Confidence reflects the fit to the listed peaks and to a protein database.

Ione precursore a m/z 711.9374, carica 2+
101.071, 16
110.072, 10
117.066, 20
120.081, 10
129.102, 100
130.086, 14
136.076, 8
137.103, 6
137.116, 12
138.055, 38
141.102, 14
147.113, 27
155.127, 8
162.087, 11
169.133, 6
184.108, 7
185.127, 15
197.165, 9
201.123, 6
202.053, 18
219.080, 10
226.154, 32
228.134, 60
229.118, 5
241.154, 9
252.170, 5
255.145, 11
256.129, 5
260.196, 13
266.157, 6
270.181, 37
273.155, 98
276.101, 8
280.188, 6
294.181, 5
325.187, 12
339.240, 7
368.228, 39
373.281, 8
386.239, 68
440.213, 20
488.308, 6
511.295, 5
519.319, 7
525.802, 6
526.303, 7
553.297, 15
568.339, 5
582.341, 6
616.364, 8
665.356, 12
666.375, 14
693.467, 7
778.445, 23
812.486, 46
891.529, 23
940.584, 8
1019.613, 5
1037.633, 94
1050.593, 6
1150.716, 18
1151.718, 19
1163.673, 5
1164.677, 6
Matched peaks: 101.071 Q immonium, 129.102 y1-H2O, 130.086 y1-NH3, 147.113 y1, 201.123 internal DL-CO, 226.154 internal PK, 228.134 internal VQ, 229.118 internal DL, 255.145 b2-H2O, 256.129 b2-NH3, 260.196 y2, 273.155 b2, 325.187 internal PVQ, 339.240 internal LPK, 368.228 b3-H2O, 373.281 y3, 386.239 b3, 440.213 internal PVQD, 488.308 y4, 519.319 y9²⁺, 525.802 b9²⁺, 526.303 b9²⁺ iso1, 553.297 internal PVQDL, 582.341 b10²⁺, 616.364 y5, 665.356 internal PKPVQD, 812.486 y7, 940.584 y8, 1019.613 y9-H2O, 1037.633 y9, 1050.593 b9, 1150.716 y10, 1151.718 y10 iso1, 1163.673 b10, 1164.677 b10 iso1
Leading candidate: SK[+57.0215]LPKPVQDLIK
Reliability: possible
Next best: [+57.0215]-SKLPKPVQDLIK, unlikely
The fragments leave the site open.
Neutral mass: 1421.860 Da

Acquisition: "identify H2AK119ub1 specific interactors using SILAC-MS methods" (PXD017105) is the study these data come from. Organism of origin: Homo sapiens. The sample: strain: HEK293T; material: nuclear extract pull-down; extract: mononucleosome pull-down, in-gel digest; bait: H2AK119ub1 mononucleosome and unmodified H2A mononucleosome mixed. The peptides result from digestion with trypsin. Acquisition details: instrument Q Exactive, fragmentation HCD.